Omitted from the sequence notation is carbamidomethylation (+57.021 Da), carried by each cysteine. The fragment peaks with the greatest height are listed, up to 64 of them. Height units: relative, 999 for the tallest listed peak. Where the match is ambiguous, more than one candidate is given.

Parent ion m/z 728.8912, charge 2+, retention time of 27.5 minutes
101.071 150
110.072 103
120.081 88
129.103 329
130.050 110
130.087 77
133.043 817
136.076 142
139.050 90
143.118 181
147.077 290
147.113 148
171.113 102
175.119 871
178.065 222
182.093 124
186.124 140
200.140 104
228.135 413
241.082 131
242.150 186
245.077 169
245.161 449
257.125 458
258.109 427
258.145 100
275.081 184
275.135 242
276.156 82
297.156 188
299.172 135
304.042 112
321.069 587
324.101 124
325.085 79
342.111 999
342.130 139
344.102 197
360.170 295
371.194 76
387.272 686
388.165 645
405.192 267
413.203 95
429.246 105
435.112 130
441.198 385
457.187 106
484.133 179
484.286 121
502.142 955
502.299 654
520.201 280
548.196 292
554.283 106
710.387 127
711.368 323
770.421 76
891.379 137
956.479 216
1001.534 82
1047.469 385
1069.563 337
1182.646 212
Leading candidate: GKGQLSQEQIIQQ - 90%
Modified residues: none
Monoisotopic mass: 1455.7682 Da
Error: -0.2 ppm
Cleavages seen: 6 of 12
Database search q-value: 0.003
Residues whose order the peaks leave open: G1-K2, G3-L5, S6-Q9
Labelled peaks:
101.071 150 imm Q
110.072 103 n/a
120.081 88 n/a
129.103 329 n/a
130.050 110 y1-NH3
130.087 77 n/a
133.043 817 n/a
136.076 142 n/a
139.050 90 n/a
143.118 181 n/a
147.077 290 y1
147.113 148 n/a
171.113 102 n/a
175.119 871 n/a
178.065 222 n/a
182.093 124 n/a
186.124 140 b2
200.140 104 n/a
228.135 413 n/a
241.082 131 n/a
242.150 186 n/a
245.077 169 n/a
245.161 449 n/a
257.125 458 y2-H2O
258.109 427 y2-NH3
258.145 100 n/a
275.081 184 n/a
275.135 242 y2
276.156 82 n/a
297.156 188 n/a
299.172 135 n/a
304.042 112 n/a
321.069 587 n/a
324.101 124 n/a
325.085 79 n/a
342.111 999 n/a
342.130 139 n/a
344.102 197 n/a
360.170 295 n/a
371.194 76 y3-NH3
387.272 686 n/a
388.165 645 n/a
405.192 267 n/a
413.203 95 n/a
429.246 105 n/a
435.112 130 n/a
441.198 385 n/a
457.187 106 n/a
484.133 179 n/a
484.286 121 b5
502.142 955 n/a
502.299 654 n/a
520.201 280 n/a
548.196 292 n/a
554.283 106 n/a
710.387 127 n/a
711.368 323 n/a
770.421 76 n/a
891.379 137 n/a
956.479 216 b9
1001.534 82 n/a
1047.469 385 n/a
1069.563 337 b10
1182.646 212 b11

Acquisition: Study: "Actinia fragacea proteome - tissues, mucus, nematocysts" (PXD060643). Derived from Actinia fragacea. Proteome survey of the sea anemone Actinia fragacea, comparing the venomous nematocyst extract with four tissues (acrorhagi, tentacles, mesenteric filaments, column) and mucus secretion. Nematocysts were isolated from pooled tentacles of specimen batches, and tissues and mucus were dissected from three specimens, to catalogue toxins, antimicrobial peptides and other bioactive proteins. The digesting enzyme was trypsin. Acquired on Q Exactive HF with HCD.